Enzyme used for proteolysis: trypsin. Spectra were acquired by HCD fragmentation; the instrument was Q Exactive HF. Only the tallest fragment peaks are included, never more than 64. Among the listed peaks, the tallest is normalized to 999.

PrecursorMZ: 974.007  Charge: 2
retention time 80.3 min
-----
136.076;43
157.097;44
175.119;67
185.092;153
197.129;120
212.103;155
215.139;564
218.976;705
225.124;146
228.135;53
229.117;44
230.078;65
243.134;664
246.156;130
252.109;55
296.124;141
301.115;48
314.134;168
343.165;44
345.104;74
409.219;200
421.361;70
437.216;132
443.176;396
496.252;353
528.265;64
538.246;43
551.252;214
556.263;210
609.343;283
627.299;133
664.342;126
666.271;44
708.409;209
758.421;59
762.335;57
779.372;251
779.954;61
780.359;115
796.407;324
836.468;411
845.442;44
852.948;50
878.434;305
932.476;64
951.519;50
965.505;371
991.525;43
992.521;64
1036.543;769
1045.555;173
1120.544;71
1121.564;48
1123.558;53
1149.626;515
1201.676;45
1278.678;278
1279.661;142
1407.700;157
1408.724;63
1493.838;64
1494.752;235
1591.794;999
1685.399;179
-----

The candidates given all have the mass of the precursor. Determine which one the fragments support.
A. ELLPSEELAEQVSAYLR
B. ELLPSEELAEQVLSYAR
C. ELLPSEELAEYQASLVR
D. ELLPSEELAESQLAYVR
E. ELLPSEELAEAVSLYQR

Answer: B
Compare the matched b and y ions: 14 for A, 17 for B, 12 for C, 12 for D and 12 for E.

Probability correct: 0.99
Marked peaks:
ion	m/z
Imm-Y	136.076
internal PS-CO	157.097
y1	175.119
internal PS	185.092
a2	215.139
b2-H2O	225.124
internal QV	228.135
b2	243.134
y2	246.156
internal PSE-H2O	296.124
internal PSE	314.134
y3	409.219
internal PSEE	443.176
y4	496.252
internal PSEEL	556.263
y5	609.343
internal PSEELA	627.299
y6	708.409
y14 2+	796.407
y7	836.468
y15 2+	852.948
y8	965.505
y9	1036.543
y10	1149.626
y11	1278.678
y12	1407.700
y13	1494.752
y14	1591.794